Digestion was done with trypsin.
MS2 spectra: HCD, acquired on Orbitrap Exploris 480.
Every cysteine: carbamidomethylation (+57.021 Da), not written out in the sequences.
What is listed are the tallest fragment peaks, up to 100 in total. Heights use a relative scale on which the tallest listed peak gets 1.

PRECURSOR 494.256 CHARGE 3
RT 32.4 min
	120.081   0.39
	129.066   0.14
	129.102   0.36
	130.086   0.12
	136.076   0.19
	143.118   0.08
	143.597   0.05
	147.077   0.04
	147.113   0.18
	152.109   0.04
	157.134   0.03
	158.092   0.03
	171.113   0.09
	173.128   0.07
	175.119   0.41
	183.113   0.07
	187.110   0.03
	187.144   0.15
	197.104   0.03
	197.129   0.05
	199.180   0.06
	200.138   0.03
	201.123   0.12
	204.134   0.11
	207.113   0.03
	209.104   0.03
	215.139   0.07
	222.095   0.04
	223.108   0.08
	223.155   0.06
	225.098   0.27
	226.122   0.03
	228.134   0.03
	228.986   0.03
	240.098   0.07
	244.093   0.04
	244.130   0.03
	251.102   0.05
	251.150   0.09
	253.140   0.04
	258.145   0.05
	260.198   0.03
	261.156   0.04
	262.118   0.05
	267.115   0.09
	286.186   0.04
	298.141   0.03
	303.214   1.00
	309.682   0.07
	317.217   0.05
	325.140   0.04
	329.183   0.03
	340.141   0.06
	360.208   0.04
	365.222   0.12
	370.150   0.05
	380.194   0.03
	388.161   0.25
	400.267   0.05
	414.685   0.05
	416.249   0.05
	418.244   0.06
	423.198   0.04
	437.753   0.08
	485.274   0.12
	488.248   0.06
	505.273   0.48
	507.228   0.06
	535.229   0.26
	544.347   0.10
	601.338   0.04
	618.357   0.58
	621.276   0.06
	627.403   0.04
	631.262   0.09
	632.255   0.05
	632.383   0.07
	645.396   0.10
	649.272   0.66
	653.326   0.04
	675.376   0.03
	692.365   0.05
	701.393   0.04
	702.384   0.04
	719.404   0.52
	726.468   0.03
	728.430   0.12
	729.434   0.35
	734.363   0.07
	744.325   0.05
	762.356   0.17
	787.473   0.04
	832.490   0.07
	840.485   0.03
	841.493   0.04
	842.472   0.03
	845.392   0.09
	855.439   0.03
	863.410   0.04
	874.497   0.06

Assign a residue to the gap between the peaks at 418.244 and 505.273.
Observed 87.029, residue mass 87.032, matched to serine (S).

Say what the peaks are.
  175.119 y1+ +R
  303.214 y2+ +K
  152.109 y2++
  418.244 y3+ +D
  505.273 y4+ +S
  253.140 y4++
  618.357 y5+ +I
  309.682 y5++
  719.404 y6+ +T
  360.208 y6++
  832.490 y7+ +L
  225.098 b2+ +HS
  388.161 b3+ +Y
  535.229 b4+ +F
  649.272 b5+ +N
  325.140 b5++
  762.356 b6+ +L
  863.410 b7+ +T
  158.092 y1-NH3+
  286.186 y2-NH3+
  143.597 y2-NH3++
  701.393 y6-H2O+
  702.384 y6-NH3+
  370.150 b3-H2O+
  631.262 b5-H2O+
  845.392 b7-H2O+
  423.198 b7-H2O++
  197.104 a2+
  621.276 a5+
  734.363 a6+
  488.248 prec-H2O+++
  173.128 int(IS-CO)
  183.113 int(IS-H2O)
  187.144 int(LT-CO)
  197.129 int(LT-H2O)
  200.138 int(NL-CO)
  201.123 int(IS)
  215.139 int(LT)
  223.108 int(SY-CO)
  228.134 int(NL)
  244.130 int(DK)
  251.102 int(SY)
  262.118 int(FN)
  329.183 int(NLT)
  120.081 imm F
  136.076 imm Y

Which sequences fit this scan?
HSYFNLTISDKR, very high

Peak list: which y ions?
y1, y2, y3, y4, y5, y6 and y7.

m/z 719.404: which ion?
Ion: y6+. m/z: 719.404. Corresponds to the last 6 residues (TISDKR), charge 1+.